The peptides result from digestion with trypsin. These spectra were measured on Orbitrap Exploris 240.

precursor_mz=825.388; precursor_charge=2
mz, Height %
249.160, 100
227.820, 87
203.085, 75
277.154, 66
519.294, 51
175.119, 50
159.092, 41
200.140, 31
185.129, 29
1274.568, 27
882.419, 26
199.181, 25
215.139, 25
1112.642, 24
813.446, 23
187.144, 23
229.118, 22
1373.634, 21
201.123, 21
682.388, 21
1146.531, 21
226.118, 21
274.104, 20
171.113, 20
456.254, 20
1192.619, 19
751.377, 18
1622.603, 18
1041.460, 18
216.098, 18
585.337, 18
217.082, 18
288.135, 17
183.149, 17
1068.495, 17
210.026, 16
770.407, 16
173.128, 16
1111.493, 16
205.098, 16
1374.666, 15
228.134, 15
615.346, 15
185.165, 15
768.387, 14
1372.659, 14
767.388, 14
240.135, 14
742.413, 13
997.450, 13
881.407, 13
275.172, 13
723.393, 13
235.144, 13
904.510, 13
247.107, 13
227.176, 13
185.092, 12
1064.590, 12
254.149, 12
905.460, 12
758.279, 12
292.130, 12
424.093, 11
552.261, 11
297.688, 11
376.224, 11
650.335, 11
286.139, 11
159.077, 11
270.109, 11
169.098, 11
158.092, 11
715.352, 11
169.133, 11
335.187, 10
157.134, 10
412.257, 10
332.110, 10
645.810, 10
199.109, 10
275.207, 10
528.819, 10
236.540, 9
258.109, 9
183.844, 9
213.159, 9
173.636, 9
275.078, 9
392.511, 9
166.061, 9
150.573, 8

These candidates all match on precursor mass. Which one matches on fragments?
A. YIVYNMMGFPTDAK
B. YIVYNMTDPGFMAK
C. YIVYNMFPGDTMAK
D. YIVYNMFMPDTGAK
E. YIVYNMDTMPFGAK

(E)
Matched b and y fragment ions: 6 for A, 7 for B, 6 for C, 7 for D and 10 for E.

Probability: 98%
Ions assigned: y3 (275.172), y5 (519.294), y6 (650.335), y7 (751.377), y9 (997.450), y10 (1111.493), y11 (1274.568), y12 (1373.634), b2 (277.154), b3 (376.224), y2-H2O (200.140), y2-NH3 (201.123), a2 (249.160)